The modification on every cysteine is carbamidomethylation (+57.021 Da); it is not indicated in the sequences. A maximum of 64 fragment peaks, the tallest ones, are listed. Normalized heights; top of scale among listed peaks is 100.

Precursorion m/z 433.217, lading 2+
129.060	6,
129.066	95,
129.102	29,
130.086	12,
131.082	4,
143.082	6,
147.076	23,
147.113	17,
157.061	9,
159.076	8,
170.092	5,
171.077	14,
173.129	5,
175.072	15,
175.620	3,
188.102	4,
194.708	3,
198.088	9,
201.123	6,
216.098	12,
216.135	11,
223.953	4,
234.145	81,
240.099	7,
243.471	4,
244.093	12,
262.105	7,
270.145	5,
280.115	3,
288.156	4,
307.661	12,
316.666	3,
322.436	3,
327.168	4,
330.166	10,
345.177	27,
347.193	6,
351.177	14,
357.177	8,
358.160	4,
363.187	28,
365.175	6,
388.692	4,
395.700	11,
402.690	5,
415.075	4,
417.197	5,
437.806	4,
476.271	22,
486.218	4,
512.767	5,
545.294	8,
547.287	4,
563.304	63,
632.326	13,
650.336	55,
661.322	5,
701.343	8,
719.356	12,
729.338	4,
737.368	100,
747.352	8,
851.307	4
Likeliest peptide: GASSSLESK, very strong, 99%
Molecular formula: C34H60N10O16
Calculated monoisotopic mass: 864.4189 Da
Matched intensity: 81%
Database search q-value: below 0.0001
Protein's organism: Trichoplusia ni
Order not shown by the fragments: G1-A2
Identified fragments:
y1	147.113
y2	234.145
y3	363.187
y4	476.271
y5	563.304
y6	650.336
y7	737.368
b2	129.066
b3	216.098
y1-H2O	129.102
y1-NH3	130.086
y2-H2O	216.135
y3-H2O	345.177
y5-H2O	545.294
y6-H2O	632.326
y6-H2O^2	316.666
y7-H2O	719.356
y8-H2O^2	395.700
b3-H2O	198.088
a3	188.102
int AS-CO	131.082
int SS-CO	147.076
int SS-H2O	157.061
int AS	159.076
int SL-CO	173.129
int SS	175.072
int SL	201.123
int SSS-H2O	244.093
int SSS	262.105
int SSL-H2O	270.145
int SSL	288.156
int SLE	330.166
int SSLE	417.197

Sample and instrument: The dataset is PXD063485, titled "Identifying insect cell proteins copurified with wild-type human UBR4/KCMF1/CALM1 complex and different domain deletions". The sample was taken from Trichoplusia ni. Conditions of this sample: strain: High Five cells; material: purified recombinant human UBR4/KCMF1/CALM1 complex with copurified insect proteins; extract: HisTrap affinity and size-exclusion purification. Peptides were produced with trypsin as the protease. Run on Orbitrap Exploris 480, fragmented with HCD.